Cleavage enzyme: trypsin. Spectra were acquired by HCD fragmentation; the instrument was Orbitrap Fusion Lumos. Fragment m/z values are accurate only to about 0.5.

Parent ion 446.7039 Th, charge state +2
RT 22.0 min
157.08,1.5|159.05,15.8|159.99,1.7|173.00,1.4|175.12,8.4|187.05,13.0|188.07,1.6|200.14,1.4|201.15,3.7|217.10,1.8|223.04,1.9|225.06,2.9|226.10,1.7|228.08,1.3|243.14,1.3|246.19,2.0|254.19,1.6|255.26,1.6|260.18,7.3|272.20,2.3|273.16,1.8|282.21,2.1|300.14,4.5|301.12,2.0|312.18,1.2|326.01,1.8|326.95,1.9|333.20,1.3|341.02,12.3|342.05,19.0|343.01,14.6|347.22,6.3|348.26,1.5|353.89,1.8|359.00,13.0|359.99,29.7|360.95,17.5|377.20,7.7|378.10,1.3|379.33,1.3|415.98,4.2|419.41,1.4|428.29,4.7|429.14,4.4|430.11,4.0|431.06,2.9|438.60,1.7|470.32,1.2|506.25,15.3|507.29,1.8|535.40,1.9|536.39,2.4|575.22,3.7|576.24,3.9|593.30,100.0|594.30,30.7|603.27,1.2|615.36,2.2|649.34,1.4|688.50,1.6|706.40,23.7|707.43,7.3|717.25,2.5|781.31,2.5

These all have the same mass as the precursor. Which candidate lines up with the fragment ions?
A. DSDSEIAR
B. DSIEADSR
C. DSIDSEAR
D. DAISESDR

D, DAISESDR.

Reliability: confident, 99%
Peaks accounted for:
159.05 a2
175.12 y1
187.05 b2
282.21 b3-H2O
300.14 b3
377.20 y3
378.10 y3 isotope
506.25 y4
507.29 y4 isotope
575.22 y5-H2O
576.24 y5-NH3
593.30 y5
594.30 y5 isotope
706.40 y6
707.43 y6 isotope